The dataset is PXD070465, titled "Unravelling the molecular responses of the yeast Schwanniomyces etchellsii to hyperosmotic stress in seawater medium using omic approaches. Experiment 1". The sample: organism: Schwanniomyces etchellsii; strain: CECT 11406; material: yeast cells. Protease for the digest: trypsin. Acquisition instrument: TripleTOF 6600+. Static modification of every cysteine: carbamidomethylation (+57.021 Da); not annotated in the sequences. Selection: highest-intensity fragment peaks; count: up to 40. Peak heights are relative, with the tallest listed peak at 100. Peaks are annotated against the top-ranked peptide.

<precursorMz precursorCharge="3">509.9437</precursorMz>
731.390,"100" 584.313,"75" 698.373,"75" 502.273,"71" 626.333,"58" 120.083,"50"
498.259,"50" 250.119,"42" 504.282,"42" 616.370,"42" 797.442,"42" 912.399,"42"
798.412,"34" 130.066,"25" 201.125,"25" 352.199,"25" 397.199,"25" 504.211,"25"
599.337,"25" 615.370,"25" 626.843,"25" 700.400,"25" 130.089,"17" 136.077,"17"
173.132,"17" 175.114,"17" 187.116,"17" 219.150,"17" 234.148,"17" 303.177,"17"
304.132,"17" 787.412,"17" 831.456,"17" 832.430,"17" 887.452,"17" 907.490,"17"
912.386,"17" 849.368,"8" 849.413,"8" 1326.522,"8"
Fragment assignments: y2 234.148 | y4 498.259 | y6 698.373 | y7 797.442 | b5 584.313 | b6 731.390 | imm F 120.083 | imm Y 136.077
Potential peptides:
1. AIRDQFVTVTYSK: very likely
Modified residues: none | Elemental formula: C69H110N18O21 | Error: -0.0 ppm | Matched intensity: 35% | Precursor neutral mass: 1526.809 Da | Order not shown by the fragments: A1-Q5, T8-V9, T10-Y11, S12-K13